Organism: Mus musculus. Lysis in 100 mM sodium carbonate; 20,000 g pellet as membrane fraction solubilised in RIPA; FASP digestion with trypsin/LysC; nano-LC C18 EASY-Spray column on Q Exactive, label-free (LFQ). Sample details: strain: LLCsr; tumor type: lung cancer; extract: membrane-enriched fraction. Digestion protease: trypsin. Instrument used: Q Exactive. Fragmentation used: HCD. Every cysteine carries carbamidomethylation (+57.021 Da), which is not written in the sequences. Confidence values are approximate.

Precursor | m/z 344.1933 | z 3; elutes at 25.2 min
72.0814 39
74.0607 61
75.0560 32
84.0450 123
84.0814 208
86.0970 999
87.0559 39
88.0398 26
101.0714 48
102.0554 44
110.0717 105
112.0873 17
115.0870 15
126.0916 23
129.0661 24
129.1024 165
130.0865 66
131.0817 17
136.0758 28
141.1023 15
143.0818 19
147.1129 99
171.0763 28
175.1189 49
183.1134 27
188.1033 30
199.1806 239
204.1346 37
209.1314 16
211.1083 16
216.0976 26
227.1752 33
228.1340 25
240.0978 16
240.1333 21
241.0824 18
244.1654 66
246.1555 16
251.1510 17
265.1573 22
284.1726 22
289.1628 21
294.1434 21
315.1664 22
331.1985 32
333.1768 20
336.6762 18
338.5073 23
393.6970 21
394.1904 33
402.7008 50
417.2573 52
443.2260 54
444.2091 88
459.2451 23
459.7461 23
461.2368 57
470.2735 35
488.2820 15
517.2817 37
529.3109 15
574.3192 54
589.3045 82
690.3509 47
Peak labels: y1 at 147.1129, y1++ at 74.0607, y3 at 417.2573, y3++ at 209.1314, y5 at 589.3045, y6 at 690.3509, y7++ at 402.7008, y8++ at 459.2451, b2 at 227.1752, y1-H2O at 129.1024, y1-NH3 at 130.0865, y6-H2O++ at 336.6762, y7-H2O++ at 393.6970, y7-NH3++ at 394.1904, a2 at 199.1806, int. NT-CO at 188.1033, int. NT at 216.0976, int. LN at 228.1340, K-NH3 immonium at 84.0814, L/I immonium at 86.0970, N immonium at 87.0559, D immonium at 88.0398, R-NH3 immonium at 112.0873, y8++ isotope at 459.7461
Candidate peptides:
  LLNTGDNRK [near certain]
Elemental formula: C42H75N15O15 | Calculated monoisotopic mass: 1029.5567 Da | Error: +1.3 ppm | Explained intensity: 63% | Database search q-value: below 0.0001 | Protein match: Small ribosomal subunit protein mS39 (Ptcd3, Q14C51) | Location: 438-446 | Protein's organism: Mus musculus | Residues whose order the peaks leave open: G5-D6, N7-R8